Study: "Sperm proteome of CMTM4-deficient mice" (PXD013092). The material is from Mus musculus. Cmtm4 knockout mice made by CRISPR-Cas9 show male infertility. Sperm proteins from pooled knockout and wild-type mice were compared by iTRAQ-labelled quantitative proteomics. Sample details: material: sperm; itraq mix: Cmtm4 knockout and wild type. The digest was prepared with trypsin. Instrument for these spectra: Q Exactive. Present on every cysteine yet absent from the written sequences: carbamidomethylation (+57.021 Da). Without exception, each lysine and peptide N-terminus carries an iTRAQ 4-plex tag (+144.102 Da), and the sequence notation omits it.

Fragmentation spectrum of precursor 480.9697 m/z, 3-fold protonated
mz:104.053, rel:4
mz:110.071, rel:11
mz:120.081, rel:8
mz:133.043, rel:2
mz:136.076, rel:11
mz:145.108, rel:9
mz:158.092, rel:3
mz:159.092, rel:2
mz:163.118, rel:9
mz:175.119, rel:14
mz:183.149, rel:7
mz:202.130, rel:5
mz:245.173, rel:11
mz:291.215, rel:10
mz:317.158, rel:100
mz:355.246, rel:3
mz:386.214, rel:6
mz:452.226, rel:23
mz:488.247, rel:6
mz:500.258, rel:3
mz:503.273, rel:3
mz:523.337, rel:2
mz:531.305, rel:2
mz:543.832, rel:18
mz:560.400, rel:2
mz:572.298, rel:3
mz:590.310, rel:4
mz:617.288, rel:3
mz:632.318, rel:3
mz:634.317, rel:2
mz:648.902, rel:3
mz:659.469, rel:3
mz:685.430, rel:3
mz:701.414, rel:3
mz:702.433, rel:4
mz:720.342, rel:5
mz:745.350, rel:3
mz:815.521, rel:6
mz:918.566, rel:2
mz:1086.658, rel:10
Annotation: 175.119 [y1+ +R] | 560.400 [y3+ +LK] | 659.469 [y4+ +V] | 918.566 [y6+ +CV] | 1086.658 [y8+ +PA] | 543.832 [y8++] | 355.246 [b2+ +PI] | 523.337 [b4+ +PA] | 158.092 [y1-NH3+] | 133.043 [C(cam) immonium] | 145.108 [tag ion]
Peptide matches:
#1 PIPACVVLKR [almost certain, 99%]
Modified residues: only the fixed ones
Chemical formula: C60[13C]6H117N17[15N]2O14S
Calculated monoisotopic mass: 1439.8890 Da
Bonds covered: 5 of 9
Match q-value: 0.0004
Residues whose order the peaks leave open: P1-I2, P3-A4, C5-V6, L8-K9